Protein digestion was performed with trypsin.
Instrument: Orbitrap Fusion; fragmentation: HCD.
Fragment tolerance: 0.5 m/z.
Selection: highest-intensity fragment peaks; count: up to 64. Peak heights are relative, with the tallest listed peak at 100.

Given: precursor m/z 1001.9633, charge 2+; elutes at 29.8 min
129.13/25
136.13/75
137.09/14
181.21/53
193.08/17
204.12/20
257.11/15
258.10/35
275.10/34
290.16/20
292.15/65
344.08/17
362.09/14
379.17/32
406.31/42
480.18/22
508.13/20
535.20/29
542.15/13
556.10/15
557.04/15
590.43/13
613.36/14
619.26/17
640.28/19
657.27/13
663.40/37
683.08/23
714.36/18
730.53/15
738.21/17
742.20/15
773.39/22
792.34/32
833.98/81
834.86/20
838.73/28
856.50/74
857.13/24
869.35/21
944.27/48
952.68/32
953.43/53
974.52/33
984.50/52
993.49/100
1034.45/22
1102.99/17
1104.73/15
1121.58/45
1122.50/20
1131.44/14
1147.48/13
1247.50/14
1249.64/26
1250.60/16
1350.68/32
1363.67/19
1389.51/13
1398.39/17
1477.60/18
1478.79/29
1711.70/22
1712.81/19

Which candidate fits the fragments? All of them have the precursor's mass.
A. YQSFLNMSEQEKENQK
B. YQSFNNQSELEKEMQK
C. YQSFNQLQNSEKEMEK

Answer: B

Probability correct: 0.99
Assignments: y1-H2O = 129.13, y2-H2O = 257.11, y2 or b2-NH3 = 275.10, b2 = 292.15, b3-NH3 = 362.09, b3 = 379.17, y3 = 406.31, y4 = 535.20, b5 = 640.28, y5 = 663.40, y12-H2O^2+ = 730.53, y6 = 792.34, y14^2+ = 856.50, y8 = 1034.45, y9 = 1121.58, y9 M+1 = 1122.50, y10 = 1249.64, y10 M+1 = 1250.60, y11 = 1363.67, y12 = 1477.60, b14-NH3 or y14 = 1711.70